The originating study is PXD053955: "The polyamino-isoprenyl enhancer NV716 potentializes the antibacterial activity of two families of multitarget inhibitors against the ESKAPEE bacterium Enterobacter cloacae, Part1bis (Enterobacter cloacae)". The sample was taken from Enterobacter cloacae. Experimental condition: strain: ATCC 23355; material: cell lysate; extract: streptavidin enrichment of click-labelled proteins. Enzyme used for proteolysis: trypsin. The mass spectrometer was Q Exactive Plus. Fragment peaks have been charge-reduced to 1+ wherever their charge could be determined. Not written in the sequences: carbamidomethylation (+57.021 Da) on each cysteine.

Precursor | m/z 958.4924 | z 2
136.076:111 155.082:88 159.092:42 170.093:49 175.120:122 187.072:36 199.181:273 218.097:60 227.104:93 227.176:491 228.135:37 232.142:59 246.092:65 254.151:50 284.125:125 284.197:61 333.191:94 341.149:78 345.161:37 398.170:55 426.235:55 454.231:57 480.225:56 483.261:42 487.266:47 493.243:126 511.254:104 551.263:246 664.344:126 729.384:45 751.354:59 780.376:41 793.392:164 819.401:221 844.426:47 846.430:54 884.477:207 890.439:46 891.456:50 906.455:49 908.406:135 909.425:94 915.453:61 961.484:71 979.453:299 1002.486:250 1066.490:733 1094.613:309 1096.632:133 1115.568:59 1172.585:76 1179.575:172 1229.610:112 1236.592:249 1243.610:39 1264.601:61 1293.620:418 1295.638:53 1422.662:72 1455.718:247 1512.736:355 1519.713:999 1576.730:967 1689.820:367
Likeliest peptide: LLIGPEGGLSADEIAM(+15.99)TGR, 0.99
Molecular formula: C81H138N22O29S
Calculated mass: 1914.9721 Da
Precursor error: -1.0 ppm
Cleavages seen: 17 of 18
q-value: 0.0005
Taxon: Enterobacter cloacae
Precursor neutral mass: 1914.970 Da
Peak assignments: 175.120 = y1, 232.142 = y2, 333.191 = y3, 480.225 = y4, 551.263 = y5, 664.344 = y6, 793.392 = y7, 908.406 = y8, 979.453 = y9, 1066.490 = y10, 1179.575 = y11, 1236.592 = y12, 1293.620 = y13, 1422.662 = y14, 1519.713 = y15, 1576.730 = y16, 1689.820 = y17, 227.176 = b2, 487.266 = y5-CH4SO, 729.384 = y7-CH4SO, 844.426 = y8-CH4SO, 915.453 = y9-CH4SO, 1002.486 = y10-CH4SO, 1115.568 = y11-CH4SO, 1172.585 = y12-CH4SO, 1229.610 = y13-CH4SO, 1455.718 = y15-CH4SO, 751.354 = y15-H2O²⁺, 1512.736 = y16-CH4SO, 199.181 = a2, 155.082 = int(GP), 187.072 = int(EG), 227.104 = int(PE), 228.135 = int(GGL), 284.125 = int(GPE), 284.197 = int(LIG), 341.149 = int(GPEG), 454.231 = int(PEGGL), 909.425 = y8 13C